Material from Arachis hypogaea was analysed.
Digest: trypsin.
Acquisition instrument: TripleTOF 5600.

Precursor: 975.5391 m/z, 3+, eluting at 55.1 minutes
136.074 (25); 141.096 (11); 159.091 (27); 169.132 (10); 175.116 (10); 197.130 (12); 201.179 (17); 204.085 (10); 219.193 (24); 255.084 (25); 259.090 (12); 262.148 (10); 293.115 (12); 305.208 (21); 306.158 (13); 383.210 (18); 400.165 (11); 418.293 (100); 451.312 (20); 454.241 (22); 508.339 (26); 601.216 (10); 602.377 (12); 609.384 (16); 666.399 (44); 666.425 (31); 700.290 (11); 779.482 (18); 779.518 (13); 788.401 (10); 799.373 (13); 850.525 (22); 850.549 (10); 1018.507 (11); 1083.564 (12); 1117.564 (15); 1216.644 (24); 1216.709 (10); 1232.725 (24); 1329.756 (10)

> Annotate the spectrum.
b1 418.293
y4 666.399
Imm-W 159.091
y2 508.339
Imm-Y 136.074
b8 1216.644
y9 1232.725
int(PVWA) 454.241
y6 850.525
tag ion 305.208
y1 451.312
y5 779.482
y3 609.384
b7 1117.564
b3 602.377
b6 1018.507
int(PSWN(+0.98)N(+0.98)V) 700.290

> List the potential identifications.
{"(+304.21)-IPSWN(+0.98)N(+0.98)VVLAYEPVWAIGTGK(+304.21)": "95%"}

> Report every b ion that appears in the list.
b1, b3, b6, b7 and b8.

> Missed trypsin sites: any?
No missed cleavages.

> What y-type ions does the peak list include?
y1, y2, y3, y4, y5, y6 and y9.